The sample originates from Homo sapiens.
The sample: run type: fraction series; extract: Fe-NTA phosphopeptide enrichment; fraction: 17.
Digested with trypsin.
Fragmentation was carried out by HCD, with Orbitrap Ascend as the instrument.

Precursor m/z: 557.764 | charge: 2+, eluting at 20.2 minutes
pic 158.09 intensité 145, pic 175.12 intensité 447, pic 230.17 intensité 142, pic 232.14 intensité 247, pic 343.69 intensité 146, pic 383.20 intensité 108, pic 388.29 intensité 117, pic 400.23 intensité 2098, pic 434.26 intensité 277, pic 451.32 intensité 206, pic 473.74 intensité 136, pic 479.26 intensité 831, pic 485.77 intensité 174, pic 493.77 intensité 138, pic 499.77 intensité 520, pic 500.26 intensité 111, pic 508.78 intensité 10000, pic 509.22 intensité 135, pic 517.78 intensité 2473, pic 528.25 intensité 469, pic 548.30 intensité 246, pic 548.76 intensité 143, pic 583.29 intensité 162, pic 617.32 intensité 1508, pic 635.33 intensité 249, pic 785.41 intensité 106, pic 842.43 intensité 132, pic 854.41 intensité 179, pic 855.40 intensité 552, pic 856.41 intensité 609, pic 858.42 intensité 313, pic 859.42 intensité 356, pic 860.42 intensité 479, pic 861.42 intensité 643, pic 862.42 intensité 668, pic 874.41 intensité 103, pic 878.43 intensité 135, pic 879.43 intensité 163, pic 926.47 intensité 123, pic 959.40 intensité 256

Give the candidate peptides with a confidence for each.
[+304.2071]-ENS[+79.9663]PAGR (0.99)

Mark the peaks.
175.12 -> y1 +R, 232.14 -> y2 +G, 400.23 -> y4 +PA, 434.26 -> b1 +[+304.2071]-E, 548.30 -> b2 +N, 158.09 -> y1-NH3, 383.20 -> y4-NH3, 583.29 -> y6-H3PO4, 617.32 -> b3-H3PO4, 785.41 -> b5-H3PO4, 842.43 -> b6-H3PO4, 508.78 -> parent-H3PO4++, 548.76 -> parent-H2O++

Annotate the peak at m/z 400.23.
The identity of the m/z 400.23 peak is y4: the last 4 residues (PAGR), charge 1+.

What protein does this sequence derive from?
Major facilitator superfamily domain-containing protein 6 (MFSD6, Q6ZSS7), residues 731 to 737.